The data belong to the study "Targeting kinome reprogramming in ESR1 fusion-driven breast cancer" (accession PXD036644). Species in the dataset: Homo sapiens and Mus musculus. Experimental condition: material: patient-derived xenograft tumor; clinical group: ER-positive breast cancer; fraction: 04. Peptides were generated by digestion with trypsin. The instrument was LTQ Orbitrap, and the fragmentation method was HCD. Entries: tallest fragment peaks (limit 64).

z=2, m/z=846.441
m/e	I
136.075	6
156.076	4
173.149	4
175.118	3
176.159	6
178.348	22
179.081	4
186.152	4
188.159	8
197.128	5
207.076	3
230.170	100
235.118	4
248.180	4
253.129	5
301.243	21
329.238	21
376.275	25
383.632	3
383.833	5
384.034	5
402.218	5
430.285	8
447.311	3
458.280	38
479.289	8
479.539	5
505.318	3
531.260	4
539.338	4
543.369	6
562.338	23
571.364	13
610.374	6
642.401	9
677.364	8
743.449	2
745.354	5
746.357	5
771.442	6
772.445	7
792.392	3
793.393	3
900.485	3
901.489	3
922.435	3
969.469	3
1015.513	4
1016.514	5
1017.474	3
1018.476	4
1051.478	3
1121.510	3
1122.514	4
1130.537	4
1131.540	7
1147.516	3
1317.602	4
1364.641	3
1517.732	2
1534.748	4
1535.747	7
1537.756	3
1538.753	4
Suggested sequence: [TMT6plex]-VELAEEDDGEK[TMT6plex] (firm, 99%)
Modified residues: a TMT 6/10/11-plex tag on the N-terminus and a TMT 6/10/11-plex tag on K11 | Molecular formula: C66[13C]8H120N14[15N]2O28 | Monoisotopic mass: 1690.8667 Da | Share of listed intensity explained: 60% | Residues whose order the peaks leave open: none
Fragment annotation:
- 230.170: tag ion
- 458.280: b2
- 376.275: y1
- 562.338: y3
- 329.238: b1
- 301.243: a1
- 571.364: b3
- 642.401: b4
- 430.285: a2
- 677.364: y4
- 543.369: a3
- 771.442: b5
- 1016.514: b7 M+1
- 1130.537: b8
- 1015.513: b7
- 1122.514: y8 M+1
- 901.489: b6 M+1
- 1121.510: y8
- 792.392: y5
- 505.318: y2
- 900.485: b6
- 743.449: a5